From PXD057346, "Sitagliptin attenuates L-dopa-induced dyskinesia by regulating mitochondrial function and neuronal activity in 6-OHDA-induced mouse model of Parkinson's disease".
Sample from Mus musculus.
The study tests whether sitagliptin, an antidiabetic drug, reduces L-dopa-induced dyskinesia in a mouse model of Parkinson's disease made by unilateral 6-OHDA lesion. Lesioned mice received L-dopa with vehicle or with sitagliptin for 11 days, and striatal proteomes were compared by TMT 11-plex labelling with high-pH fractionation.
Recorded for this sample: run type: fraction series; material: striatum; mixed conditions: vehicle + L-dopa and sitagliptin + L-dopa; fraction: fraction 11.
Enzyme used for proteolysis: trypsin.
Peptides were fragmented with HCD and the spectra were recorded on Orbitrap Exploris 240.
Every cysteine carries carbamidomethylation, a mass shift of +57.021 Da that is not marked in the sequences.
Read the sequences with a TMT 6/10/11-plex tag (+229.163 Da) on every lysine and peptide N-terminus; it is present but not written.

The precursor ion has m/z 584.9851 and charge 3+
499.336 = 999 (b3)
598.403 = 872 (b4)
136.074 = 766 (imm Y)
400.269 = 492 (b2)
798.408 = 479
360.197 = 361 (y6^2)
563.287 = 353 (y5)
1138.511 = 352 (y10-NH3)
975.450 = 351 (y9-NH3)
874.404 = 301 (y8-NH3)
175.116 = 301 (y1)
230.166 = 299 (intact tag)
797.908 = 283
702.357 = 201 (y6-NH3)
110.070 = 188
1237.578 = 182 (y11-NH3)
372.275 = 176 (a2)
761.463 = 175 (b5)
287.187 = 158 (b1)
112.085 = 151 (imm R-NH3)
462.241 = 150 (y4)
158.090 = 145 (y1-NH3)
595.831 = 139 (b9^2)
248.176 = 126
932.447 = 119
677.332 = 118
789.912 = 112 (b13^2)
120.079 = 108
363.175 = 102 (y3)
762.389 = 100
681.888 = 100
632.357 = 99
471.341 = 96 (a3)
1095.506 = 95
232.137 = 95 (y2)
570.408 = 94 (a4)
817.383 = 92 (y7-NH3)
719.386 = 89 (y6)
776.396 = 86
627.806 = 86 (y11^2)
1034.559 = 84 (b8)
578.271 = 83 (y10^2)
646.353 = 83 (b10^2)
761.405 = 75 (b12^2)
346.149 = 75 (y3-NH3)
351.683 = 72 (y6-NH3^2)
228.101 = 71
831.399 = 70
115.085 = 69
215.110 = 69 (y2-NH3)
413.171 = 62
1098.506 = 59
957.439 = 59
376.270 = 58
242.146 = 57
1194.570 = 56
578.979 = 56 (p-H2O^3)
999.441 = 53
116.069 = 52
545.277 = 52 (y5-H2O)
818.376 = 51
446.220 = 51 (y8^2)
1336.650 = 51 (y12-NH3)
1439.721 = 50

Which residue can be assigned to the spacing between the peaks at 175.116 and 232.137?
The gap comes to 57.021. The residue that fits is glycine (G), residue mass 57.021.

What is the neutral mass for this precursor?
Neutral mass = 3 × (m/z − 1.00728) = 1751.933 Da.

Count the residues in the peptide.
Residues: 14.

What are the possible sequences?
GIVVYTGDRTVMGR
Certainty: confident, 99%

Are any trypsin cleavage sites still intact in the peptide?
1 in total, after R9.

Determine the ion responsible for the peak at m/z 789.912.
m/z 789.912 is identified as b13^2, representing the first 13 residues (GIVVYTGDRTVMG), charge 2+.